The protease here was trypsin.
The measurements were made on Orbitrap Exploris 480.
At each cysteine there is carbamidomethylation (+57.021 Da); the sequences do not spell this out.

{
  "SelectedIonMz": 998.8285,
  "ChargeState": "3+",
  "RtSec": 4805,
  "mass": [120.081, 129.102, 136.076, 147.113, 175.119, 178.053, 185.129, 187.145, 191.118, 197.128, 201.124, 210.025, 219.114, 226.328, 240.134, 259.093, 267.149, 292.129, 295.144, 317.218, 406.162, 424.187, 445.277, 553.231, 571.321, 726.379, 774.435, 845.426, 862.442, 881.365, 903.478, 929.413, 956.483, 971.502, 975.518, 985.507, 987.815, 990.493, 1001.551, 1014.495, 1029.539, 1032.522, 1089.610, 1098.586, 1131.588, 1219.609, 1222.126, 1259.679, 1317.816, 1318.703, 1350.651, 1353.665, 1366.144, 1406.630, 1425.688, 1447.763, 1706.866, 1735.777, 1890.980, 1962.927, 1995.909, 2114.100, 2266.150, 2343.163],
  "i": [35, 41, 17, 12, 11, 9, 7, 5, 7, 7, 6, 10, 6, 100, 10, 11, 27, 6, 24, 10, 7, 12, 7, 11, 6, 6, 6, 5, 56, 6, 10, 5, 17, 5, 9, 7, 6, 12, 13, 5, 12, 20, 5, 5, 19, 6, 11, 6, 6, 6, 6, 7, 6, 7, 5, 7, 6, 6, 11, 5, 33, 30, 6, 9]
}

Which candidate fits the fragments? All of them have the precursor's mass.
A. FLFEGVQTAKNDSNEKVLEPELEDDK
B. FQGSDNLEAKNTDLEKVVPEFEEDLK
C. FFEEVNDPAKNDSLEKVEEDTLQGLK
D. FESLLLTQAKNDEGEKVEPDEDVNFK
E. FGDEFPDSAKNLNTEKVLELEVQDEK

C - FFEEVNDPAKNDSLEKVEEDTLQGLK. The b and y ion matches total 2 for A, 2 for B, 18 for C, 1 for D and 1 for E.

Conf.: confident
Peak assignments: F immonium at 120.081; y1-H2O at 129.102; y1 at 147.113; a2 at 267.149; b2 at 295.144; y3 at 317.218; internal-FEE at 406.162; b3 at 424.187; y4 at 445.277; b4 at 553.231; y7 at 774.435; b7 at 881.365; y8 at 903.478; y9 at 1032.522; y10 at 1131.588; y11 at 1259.679; y24++ at 1350.651; b12 at 1406.630; b15 at 1735.777; b17 at 1962.927; y19 at 2114.100; y21 at 2343.163